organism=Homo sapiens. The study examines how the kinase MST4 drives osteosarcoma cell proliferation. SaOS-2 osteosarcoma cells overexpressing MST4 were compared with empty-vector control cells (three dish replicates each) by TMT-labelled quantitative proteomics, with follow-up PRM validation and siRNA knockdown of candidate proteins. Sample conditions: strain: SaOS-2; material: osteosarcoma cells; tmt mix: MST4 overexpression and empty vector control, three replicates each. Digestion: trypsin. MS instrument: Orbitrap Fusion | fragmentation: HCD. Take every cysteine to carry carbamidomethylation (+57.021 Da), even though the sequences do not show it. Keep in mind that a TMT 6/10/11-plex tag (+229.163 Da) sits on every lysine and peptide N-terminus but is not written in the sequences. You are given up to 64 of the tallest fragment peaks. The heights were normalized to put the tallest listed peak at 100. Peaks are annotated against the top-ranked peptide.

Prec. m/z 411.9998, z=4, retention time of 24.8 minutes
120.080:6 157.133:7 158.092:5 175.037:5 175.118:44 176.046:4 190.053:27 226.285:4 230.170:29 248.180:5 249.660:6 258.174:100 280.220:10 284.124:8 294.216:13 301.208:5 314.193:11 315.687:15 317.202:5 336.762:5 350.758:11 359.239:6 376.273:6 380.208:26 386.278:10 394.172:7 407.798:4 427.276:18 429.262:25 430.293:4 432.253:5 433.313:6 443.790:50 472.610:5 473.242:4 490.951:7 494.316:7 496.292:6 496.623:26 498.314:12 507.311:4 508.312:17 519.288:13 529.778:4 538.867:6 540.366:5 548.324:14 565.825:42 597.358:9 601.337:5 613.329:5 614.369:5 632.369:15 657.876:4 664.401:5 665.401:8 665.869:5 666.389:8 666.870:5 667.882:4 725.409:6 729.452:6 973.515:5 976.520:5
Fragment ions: 158.092 y1-NH3; 175.118 y1; 230.170 tag ion; 249.660 y4-NH3++; 258.174 y4++; 294.216 b1++; 314.193 y2-NH3; 315.687 y5++; 350.758 b2++; 380.208 y6++; 386.278 b3++; 427.276 y3-NH3; 443.790 b4++; 473.242 y8++; 498.314 y4-NH3; 508.312 b5++; 529.778 y9++; 565.825 b6++; 601.337 b7++
Proposed sequence: KIADEDALRR
Conf.: very strong, 99%
Other possibilities: none in contention
Precursor error: -1.4 ppm
Share of listed intensity explained: 55%
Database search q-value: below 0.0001
Protein match: E3 ubiquitin-protein ligase BRE1B (RNF40, O75150)
Location: 720-729
Taxon: Homo sapiens
Residues whose order the peaks leave open: L8-R9